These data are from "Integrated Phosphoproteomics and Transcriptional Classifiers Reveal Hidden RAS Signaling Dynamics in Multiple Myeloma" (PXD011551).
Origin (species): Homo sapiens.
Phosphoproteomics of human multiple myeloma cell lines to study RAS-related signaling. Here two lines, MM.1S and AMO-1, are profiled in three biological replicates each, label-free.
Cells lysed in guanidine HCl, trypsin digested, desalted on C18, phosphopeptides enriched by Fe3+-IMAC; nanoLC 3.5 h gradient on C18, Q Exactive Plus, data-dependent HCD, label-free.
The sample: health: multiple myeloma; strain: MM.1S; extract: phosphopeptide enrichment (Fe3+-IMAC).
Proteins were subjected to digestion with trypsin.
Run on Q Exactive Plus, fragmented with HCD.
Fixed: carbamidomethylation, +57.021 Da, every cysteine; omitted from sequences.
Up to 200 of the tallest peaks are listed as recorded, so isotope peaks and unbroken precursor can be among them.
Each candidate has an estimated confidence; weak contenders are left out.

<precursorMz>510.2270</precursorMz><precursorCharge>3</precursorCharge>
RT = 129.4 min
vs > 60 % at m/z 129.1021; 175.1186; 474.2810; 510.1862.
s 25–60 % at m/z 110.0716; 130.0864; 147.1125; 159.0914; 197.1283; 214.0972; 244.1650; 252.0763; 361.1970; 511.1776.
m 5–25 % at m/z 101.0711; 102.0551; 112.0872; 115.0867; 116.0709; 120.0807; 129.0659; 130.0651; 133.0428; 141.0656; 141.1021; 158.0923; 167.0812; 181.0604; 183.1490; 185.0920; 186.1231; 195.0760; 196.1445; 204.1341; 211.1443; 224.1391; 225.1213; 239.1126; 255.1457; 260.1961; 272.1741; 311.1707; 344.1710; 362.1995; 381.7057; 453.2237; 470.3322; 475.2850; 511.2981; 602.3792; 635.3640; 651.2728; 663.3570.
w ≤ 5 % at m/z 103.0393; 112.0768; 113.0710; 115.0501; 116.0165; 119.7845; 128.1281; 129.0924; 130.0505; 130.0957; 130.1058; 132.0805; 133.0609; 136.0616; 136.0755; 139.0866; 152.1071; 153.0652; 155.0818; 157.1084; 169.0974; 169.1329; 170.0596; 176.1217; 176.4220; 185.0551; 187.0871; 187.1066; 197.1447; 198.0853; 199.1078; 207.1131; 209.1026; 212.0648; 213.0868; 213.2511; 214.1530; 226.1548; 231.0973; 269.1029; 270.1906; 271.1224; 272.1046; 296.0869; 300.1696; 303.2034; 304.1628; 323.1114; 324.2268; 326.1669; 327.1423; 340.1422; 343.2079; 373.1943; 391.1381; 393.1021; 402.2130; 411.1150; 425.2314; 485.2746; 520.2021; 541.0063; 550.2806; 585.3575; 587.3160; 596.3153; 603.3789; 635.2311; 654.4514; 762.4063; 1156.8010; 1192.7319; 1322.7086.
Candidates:
1. QLS(ph)QDDCKLWR (0.99)
Formula: C61H98N19O23PS
Monoisotopic mass: 1527.6541 Da
Mass error: +3.3 ppm
Matched intensity: 29%
Backbone bonds with an ion: 5 of 10
Source protein: Microtubule-associated serine/threonine-protein kinase 2 (MAST2, Q6P0Q8)
Observed mass: 1527.659 Da
Matched peaks:
- y1 +R, 175.1186
- y2 +W, 361.1970
- y3 +L, 474.2810
- y4 +K, 602.3792
- y5 +C, 762.4063
- y5++, 381.7057
- y1-H2O, 157.1084
- y1-NH3, 158.0923
- y2-NH3, 344.1710
- y5-NH3++, 373.1943
- b2-H2O, 224.1391
- b2-NH3, 225.1213
- b3-H3PO4, 311.1707
- b3-H2O, 391.1381
- a1, 101.0711
- a2, 214.1530
- int. CKL, 402.2130
- imm(R-NH3), 112.0872
- imm(C(cam)), 133.0428
- imm(W), 159.0914
- y1 13C, 176.1217
- y2 13C, 362.1995
- y3 13C, 475.2850
- y4 13C, 603.3789